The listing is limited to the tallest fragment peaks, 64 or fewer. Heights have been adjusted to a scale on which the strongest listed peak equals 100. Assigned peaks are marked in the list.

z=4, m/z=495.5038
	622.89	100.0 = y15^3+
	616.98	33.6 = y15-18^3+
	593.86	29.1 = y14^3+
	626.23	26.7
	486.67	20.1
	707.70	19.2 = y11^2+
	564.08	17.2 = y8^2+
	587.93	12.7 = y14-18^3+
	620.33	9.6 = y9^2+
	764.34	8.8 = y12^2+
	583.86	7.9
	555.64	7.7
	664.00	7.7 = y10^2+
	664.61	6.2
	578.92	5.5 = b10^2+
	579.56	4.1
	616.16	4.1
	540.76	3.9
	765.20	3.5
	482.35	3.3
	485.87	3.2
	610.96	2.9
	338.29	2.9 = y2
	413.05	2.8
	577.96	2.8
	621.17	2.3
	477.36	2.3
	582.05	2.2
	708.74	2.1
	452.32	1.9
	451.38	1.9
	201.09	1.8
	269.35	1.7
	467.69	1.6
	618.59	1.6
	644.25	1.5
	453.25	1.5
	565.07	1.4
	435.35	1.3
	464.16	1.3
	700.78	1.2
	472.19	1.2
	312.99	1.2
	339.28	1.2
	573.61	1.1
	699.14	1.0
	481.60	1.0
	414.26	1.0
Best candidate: LSN[+0.9840]HISSLFREDQIYR
Conf.: 0.80
Other possibilities: LSNHISSLFREDQ[+0.9840]IYR 0.05; anything else 0.15
The doubt is over which residue is modified.
From protein: Glucose-6-phosphate 1-dehydrogenase (G6PD, P11413) | Organism: Homo sapiens | Measured neutral mass: 1977.986 Da

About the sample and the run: This sample is of Homo sapiens origin. Conditions of this sample: genotype: G6PD site-specific acetyl-lysine K408; extract: in-gel trypsin digest of G6PD band. Digestion: trypsin. Peptides were fragmented with CID and the spectra were recorded on LTQ Orbitrap. Expect fragment mass errors of up to 0.5 m/z.